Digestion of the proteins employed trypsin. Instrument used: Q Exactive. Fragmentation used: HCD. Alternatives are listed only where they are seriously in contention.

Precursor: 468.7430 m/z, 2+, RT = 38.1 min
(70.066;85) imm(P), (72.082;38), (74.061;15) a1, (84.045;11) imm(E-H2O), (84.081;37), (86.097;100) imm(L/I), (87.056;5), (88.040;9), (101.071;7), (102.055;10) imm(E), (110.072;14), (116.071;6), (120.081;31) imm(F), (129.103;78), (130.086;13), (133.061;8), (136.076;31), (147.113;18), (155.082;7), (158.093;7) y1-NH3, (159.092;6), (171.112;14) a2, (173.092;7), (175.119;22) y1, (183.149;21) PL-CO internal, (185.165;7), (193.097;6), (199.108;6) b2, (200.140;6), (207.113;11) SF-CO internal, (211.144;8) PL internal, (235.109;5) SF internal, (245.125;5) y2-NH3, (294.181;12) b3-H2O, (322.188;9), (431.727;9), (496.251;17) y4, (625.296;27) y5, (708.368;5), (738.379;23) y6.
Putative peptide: TPLESFSR (very high, 99%)
Modifications: none
Cleavages seen: 4 of 7
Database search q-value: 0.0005
Observed mass: 935.471 Da
Residues the ladder does not order: T1-P2, S5-S7